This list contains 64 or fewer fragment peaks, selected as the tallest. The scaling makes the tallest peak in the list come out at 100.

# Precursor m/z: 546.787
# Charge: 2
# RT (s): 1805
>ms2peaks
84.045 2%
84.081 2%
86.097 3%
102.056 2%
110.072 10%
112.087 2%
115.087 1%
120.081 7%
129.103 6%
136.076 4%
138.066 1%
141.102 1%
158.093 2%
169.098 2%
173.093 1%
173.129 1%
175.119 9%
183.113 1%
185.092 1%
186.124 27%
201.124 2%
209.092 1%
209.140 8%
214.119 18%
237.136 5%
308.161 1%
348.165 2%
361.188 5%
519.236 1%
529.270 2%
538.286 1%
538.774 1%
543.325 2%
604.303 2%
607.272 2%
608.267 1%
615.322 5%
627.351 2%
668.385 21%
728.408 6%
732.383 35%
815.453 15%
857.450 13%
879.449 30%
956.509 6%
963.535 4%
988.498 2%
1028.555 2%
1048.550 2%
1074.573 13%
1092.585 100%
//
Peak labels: y1+ at 175.119; y6+ at 732.383; y7+ at 879.449; b2+ at 214.119; b3+ at 361.188; y1-NH3+ at 158.093; y6-CH4SO+ at 668.385; y7-CH4SO+ at 815.453; a2+ at 186.124; K-NH3 immonium at 84.081; R-NH3 immonium at 112.087; F immonium at 120.081
Rank 1: NVFPNM(ox)KAR
Assignment confidence: fairly confident
Molecular formula: C47H77N15O13S; Monoisotopic mass: 1091.5546 Da; Backbone bonds with an ion: 3 of 8; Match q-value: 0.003; From protein: DNA-binding protein RFX7 (RFX7, Q2KHR2); Protein's organism: Homo sapiens; Precursor neutral mass: 1091.559 Da; Residues whose order the peaks leave open: N1-V2, P4-A8

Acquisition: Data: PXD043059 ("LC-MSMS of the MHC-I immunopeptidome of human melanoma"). The origin of the sample is Homo sapiens. Sample details: extract: MHC class I immunoprecipitated peptides. The peptides were not produced by a protease digestion step. Instrument | orbitrap.